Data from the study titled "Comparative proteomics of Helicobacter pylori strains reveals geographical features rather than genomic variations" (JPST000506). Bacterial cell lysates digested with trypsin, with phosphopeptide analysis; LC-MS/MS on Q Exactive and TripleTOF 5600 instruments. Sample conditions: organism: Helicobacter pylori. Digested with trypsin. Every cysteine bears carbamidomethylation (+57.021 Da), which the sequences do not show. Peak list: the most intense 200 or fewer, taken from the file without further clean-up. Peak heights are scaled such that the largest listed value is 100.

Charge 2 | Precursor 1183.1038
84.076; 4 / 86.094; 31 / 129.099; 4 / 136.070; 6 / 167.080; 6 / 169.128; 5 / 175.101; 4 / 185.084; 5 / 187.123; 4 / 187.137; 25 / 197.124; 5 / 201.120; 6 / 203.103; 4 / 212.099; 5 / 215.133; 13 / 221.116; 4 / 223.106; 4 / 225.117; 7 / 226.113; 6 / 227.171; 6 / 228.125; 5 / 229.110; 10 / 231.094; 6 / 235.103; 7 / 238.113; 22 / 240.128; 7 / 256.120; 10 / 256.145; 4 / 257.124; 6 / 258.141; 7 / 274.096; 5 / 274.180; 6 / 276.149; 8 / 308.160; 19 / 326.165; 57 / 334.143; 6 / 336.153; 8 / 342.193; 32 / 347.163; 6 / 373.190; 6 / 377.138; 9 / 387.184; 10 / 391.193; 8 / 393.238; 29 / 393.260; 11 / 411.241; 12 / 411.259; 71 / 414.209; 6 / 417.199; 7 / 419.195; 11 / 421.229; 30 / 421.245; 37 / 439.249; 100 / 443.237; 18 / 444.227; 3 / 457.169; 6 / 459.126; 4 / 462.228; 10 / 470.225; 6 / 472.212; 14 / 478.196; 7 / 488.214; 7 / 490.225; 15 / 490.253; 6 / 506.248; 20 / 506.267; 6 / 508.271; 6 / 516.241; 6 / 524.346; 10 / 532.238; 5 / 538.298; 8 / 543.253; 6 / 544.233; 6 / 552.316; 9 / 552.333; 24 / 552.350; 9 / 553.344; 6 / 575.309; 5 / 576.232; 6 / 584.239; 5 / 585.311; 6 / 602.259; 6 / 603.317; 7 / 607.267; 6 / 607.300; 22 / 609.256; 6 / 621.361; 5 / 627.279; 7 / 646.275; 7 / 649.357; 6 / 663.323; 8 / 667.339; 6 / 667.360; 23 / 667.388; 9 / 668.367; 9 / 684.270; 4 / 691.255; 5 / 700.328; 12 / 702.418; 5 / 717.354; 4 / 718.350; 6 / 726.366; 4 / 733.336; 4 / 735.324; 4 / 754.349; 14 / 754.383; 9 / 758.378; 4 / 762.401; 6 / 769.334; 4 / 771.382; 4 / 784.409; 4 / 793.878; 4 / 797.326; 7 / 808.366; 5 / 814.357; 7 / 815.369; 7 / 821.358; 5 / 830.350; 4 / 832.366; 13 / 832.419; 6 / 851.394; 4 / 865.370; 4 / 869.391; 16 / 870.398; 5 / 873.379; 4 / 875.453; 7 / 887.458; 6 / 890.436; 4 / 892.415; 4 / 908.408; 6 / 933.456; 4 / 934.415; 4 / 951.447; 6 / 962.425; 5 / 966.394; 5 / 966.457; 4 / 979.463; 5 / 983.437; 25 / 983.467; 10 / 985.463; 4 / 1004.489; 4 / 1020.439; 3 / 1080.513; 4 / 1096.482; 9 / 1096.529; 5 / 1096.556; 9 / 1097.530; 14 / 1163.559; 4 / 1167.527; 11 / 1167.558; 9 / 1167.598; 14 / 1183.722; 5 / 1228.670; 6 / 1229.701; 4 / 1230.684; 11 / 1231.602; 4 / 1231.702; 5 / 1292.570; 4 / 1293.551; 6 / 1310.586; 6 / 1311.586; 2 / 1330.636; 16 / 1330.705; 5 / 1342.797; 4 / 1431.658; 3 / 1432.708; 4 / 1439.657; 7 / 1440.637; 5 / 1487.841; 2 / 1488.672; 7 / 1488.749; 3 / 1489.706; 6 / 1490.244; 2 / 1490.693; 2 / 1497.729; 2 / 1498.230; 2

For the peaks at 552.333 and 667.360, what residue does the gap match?
A residue mass of 115.027, that of aspartate (D), matches the observed gap of 115.027.

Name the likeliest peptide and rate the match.
(-17.03)-QITIIDLPGTYALNDFTTEEK
Posterior probability: 0.90
Next best: nothing close

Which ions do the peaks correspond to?
mz,ion
86.09,Imm-L/I
197.12,a2
258.14,y2-18
308.16,b3-18
326.17,b3
336.15,TYA internal
387.18,y3-18
411.26,a4
421.25,b4-18
439.25,b4
478.20,NDFT internal
490.23,LNDF internal
506.25,y4
524.35,a5
552.33,b5
607.30,y5
649.36,b6-18
667.36,b6
668.37,b6 13C
754.35,y6
869.39,y7
870.40,y7 13C
966.39,y8-17
983.44,y8
1096.53,y9
1167.56,y10
1330.64,y11
1431.66,y12
1488.67,y13

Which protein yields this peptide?
Fe(2+) transporter FeoB (feoB, O25396, Helicobacter pylori), residues 51 to 71.